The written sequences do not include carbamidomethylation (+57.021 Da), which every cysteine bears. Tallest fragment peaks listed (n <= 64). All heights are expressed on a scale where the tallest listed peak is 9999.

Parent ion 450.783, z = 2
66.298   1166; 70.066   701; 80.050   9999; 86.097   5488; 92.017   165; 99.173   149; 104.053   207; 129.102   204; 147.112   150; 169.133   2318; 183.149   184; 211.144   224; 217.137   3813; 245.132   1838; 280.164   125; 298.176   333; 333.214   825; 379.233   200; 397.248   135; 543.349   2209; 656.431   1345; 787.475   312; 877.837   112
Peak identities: 147.112 [y1]; 333.214 [y3]; 543.349 [y5]; 656.431 [y6]; 787.475 [y7]; 245.132 [b2]; 129.102 [y1-18]; 217.137 [a2]; 183.149 [internal LP-28]; 211.144 [internal LP]; 280.164 [internal PIS-18]; 298.176 [internal PIS]; 70.066 [imm. P]; 86.097 [imm. L/I]; 104.053 [imm. M]
Assignment: IMLPISVK (confidence 0.99)
Modifications: none; Calculated monoisotopic mass: 899.5514 Da; Backbone bonds with an ion: 5 of 7; Protein: Heat-shock protein Hsp21 (hsp21, A0A060HNM8); Organism: Nitrososphaera viennensis; Observed mass: 899.551 Da; Order taken from the database: P4-I5, S6-V7

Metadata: Taxonomy: Nitrososphaera viennensis EN76. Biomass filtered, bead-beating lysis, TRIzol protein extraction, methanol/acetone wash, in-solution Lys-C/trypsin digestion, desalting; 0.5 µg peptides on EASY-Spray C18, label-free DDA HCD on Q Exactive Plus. Conditions of this sample: strain: EN76; material: cells; treatment: copper limitation (TETA chelator); time: 13 days; extract: TRIzol protein extract. Digested with trypsin. Mass spectrometer: Q Exactive Plus. Where isotope peaks gave a fragment's charge, it was converted to its singly charged m/z.